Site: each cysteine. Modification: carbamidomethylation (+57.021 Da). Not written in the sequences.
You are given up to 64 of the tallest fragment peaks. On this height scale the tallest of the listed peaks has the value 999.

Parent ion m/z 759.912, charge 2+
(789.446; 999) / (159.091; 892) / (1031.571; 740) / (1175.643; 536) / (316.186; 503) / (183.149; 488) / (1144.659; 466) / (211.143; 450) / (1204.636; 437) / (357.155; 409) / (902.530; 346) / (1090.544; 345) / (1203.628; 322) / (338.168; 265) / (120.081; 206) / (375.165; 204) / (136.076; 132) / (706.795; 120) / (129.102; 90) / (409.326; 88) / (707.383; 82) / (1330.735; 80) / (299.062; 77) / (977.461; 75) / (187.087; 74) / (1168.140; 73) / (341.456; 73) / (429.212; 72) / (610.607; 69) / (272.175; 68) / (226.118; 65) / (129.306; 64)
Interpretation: unidentified

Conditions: Sample details: organism: microbial mat metagenome (Epsilon- and Gammaproteobacteria); material: filamentous microbial biofilm; setting: shallow-water marine gas vent, about 3 m depth; extract: total protein, Laemmli buffer and urea, in-gel trypsin digest; method: label-free nanoLC-MS/MS, C18, Q Exactive HF, data-dependent acquisition. The proteins underwent trypsin digestion.